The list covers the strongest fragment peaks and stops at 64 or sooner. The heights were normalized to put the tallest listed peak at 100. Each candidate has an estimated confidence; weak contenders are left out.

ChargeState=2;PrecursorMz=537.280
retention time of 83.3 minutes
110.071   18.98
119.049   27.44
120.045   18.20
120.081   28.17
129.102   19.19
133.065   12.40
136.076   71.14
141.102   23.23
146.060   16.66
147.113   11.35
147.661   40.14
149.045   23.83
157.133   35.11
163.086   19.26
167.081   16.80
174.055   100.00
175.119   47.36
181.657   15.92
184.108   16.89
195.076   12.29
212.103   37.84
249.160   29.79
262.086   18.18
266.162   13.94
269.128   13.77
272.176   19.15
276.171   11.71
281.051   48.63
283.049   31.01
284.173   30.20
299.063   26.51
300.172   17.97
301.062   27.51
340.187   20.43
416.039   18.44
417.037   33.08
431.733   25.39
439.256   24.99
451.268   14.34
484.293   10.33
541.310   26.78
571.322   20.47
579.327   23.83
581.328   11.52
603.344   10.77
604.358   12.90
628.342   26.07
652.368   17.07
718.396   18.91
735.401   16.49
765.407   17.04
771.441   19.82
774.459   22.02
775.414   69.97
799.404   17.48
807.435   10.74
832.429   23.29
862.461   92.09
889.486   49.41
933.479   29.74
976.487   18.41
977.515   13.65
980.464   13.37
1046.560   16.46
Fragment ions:
- y1, 175.119
- y3, 451.268
- y4, 579.327
- y5, 765.407
- y6, 862.461
- y6^2, 431.733
- b2, 212.103
- b2-NH3, 195.076
- a2, 184.108
- immonium Y, 136.076
Best hit: PNPWQYIR
Estimated confidence: 0.99
Alternative assignments: none
PTMs: none
Formula: C51H72N14O12
Observed mass: 1072.545 Da
Order taken from the database: P1-N2, Y6-I7

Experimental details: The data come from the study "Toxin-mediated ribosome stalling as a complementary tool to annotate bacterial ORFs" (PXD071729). The sample originates from Mycobacterium tuberculosis H37Rv. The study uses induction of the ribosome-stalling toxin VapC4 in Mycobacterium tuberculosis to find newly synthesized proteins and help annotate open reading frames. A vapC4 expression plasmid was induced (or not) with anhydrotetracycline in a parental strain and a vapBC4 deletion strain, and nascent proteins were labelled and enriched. Protease: trypsin. Acquired on Orbitrap Eclipse.